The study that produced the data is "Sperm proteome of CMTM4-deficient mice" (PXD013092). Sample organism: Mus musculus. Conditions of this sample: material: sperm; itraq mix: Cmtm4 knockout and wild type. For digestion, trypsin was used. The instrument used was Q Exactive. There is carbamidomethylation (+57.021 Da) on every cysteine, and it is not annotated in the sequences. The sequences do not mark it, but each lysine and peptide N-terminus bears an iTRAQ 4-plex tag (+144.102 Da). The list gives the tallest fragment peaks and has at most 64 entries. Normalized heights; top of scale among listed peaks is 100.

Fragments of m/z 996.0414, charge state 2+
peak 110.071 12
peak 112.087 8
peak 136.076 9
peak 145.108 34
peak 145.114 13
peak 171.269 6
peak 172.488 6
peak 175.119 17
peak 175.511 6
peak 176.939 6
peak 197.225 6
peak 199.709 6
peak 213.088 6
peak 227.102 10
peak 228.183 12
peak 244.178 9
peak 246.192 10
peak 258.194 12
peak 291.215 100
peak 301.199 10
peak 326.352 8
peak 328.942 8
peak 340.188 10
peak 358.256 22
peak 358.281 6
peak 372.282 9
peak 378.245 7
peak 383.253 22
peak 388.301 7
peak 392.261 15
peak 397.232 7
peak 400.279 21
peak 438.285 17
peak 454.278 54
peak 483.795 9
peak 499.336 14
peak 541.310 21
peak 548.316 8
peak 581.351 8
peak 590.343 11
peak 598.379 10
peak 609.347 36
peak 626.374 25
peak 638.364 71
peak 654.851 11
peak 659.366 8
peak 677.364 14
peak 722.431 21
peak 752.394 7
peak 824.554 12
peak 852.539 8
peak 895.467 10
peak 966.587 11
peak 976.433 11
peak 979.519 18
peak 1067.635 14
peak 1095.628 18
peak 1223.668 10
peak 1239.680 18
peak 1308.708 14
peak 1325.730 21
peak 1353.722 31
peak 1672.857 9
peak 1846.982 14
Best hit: VRPEIINESGNPSYK
Confidence in the match: 99%
Other contenders: nothing close
Mods: only the fixed ones | Formula: C82[13C]6H143N23[15N]2O27 | Calculated mass: 1990.0727 Da | Error: -2.2 ppm | Cleavages seen: 11 of 14 | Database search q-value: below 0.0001 | Protein match: Thioredoxin domain-containing protein 12 (Txndc12, Q9CQU0) | Position in protein: 122-136 | Protein's organism: Mus musculus | Residues whose order the peaks leave open: P3-E4, S9-G10
Fragment annotation:
peak 110.071 12 [?]
peak 112.087 8 [R-NH3 immonium]
peak 136.076 9 [Y immonium]
peak 145.108 34 [whole tag]
peak 145.114 13 [?]
peak 171.269 6 [?]
peak 172.488 6 [?]
peak 175.119 17 [?]
peak 175.511 6 [?]
peak 176.939 6 [?]
peak 197.225 6 [?]
peak 199.709 6 [?]
peak 213.088 6 [?]
peak 227.102 10 [internal PE]
peak 228.183 12 [?]
peak 244.178 9 [b1]
peak 246.192 10 [?]
peak 258.194 12 [?]
peak 291.215 100 [y1]
peak 301.199 10 [?]
peak 326.352 8 [?]
peak 328.942 8 [?]
peak 340.188 10 [internal PEI]
peak 358.256 22 [?]
peak 358.281 6 [?]
peak 372.282 9 [a2]
peak 378.245 7 [?]
peak 383.253 22 [b2-NH3]
peak 388.301 7 [?]
peak 392.261 15 [?]
peak 397.232 7 [?]
peak 400.279 21 [b2]
peak 438.285 17 [?]
peak 454.278 54 [y2]
peak 483.795 9 [b7^2+]
peak 499.336 14 [?]
peak 541.310 21 [y3]
peak 548.316 8 [b8^2+]
peak 581.351 8 [?]
peak 590.343 11 [?]
peak 598.379 10 [a4]
peak 609.347 36 [b4-NH3]
peak 626.374 25 [b4]
peak 638.364 71 [y4]
peak 654.851 11 [?]
peak 659.366 8 [?]
peak 677.364 14 [b11^2+]
peak 722.431 21 [b5-NH3]
peak 752.394 7 [?]
peak 824.554 12 [?]
peak 852.539 8 [b6]
peak 895.467 10 [?]
peak 966.587 11 [b7]
peak 976.433 11 [?]
peak 979.519 18 [?]
peak 1067.635 14 [a8]
peak 1095.628 18 [b8]
peak 1223.668 10 [?]
peak 1239.680 18 [b10]
peak 1308.708 14 [?]
peak 1325.730 21 [a11]
peak 1353.722 31 [b11]
peak 1672.857 9 [?]
peak 1846.982 14 [?]